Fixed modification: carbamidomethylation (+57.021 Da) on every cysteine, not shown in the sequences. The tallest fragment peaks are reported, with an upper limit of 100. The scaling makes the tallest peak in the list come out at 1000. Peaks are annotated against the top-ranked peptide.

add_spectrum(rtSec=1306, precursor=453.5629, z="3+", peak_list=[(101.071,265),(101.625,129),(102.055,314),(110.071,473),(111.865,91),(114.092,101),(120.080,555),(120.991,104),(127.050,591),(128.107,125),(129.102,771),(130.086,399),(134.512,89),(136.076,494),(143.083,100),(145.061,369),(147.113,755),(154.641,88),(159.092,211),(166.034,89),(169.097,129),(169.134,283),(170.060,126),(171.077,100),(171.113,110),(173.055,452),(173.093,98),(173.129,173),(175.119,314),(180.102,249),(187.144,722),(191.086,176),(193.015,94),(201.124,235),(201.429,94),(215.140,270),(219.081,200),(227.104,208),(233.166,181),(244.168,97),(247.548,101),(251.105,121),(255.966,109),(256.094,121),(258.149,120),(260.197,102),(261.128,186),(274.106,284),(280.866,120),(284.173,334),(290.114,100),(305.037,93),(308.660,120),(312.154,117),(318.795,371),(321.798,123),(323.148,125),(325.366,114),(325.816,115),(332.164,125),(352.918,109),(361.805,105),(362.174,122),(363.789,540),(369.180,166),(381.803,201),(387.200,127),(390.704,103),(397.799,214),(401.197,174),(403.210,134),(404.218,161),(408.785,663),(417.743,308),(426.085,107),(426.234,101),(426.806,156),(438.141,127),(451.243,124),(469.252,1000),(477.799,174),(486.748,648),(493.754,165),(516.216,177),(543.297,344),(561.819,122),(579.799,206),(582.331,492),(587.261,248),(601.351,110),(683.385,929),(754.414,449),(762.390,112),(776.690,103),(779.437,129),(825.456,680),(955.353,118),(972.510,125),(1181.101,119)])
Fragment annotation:
mz,ion
101.071,imm(Q)
110.071,imm(H)
129.102,y1-H2O
130.086,y1-NH3
145.061,a2
147.113,y1
173.055,b2
256.094,b3-H2O
274.106,b3
284.173,y2
323.148,int GQH
332.164,int LM[+15.9949]A
362.174,int TLM[+15.9949]
369.180,b4-H2O
451.243,y4-H2O
469.252,y4
486.748,y9²⁺
516.216,b5-H2O
543.297,y10²⁺
582.331,y5
683.385,y6
754.414,y7
825.456,y8
972.510,y9
Putative IDs: {"GDTLM[+15.9949]AATLGQHK": 0.99}
Calculated mass: 1357.6660 Da | Error: +0.6 ppm | Explained intensity: 41% | Backbone bonds with an ion: 10 of 12 | Protein: N-acetylgalactosamine-6-sulfatase (GALNS, P34059) | Protein positions: 387-399 | Protein's organism: Homo sapiens | Observed mass: 1357.667 Da | Order not shown by the fragments: G1-D2, G10-Q11

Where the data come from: The sample material stems from Homo sapiens. enzyme=trypsin. Fragmentation | HCD.